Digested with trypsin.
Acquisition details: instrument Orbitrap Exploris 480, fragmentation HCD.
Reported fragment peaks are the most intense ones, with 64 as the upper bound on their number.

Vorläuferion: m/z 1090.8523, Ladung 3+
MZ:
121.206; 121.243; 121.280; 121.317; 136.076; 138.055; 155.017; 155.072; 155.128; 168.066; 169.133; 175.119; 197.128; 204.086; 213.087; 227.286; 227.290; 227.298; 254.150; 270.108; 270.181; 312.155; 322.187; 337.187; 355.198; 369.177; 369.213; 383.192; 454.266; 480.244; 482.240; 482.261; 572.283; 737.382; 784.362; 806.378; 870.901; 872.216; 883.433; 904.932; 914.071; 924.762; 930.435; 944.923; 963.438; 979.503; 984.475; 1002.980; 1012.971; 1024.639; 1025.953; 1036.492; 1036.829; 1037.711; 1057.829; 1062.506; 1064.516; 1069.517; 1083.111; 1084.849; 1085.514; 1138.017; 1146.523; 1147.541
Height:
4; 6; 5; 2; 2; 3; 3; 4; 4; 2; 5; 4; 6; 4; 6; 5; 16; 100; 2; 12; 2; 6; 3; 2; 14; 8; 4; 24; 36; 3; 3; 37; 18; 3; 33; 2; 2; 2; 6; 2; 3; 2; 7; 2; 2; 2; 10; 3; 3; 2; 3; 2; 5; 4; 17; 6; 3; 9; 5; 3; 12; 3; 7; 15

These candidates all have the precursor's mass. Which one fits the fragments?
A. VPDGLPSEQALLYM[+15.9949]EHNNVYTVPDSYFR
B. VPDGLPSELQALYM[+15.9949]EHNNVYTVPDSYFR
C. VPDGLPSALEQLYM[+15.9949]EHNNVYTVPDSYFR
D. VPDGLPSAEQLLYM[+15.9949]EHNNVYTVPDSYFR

C

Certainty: 99%
Assignments:
* 175.12 = y1 +R
* 322.19 = y2 +F
* 572.28 = y4 +SY
* 784.36 = y6 +PD
* 883.43 = y7 +V
* 984.48 = y8 +T
* 1147.54 = y9 +Y
* 806.38 = y13^2
* 870.90 = y14^2 +E
* 1025.95 = y16^2 +YM[+15.9949]
* 1146.52 = y18^2 +QL
* 1057.83 = y27^3
* 197.13 = b2 +VP
* 312.16 = b3 +D
* 369.18 = b4 +G
* 482.26 = b5 +L
* 737.38 = b8 +PSA
* 979.50 = b10 +LE
* 1012.97 = b18^2
* 1062.51 = b19^2 +V
* 1138.02 = y18-NH3^2
* 169.13 = a2
* 454.27 = a5
* 1069.52 = precursor-CH4SO^3
* 1084.85 = precursor-H2O^3
* 270.11 = int PDG
* 355.20 = int GLPS
* 369.21 = int LPSA
* 383.19 = int PDGL
* 480.24 = int PDGLP
* 136.08 = imm Y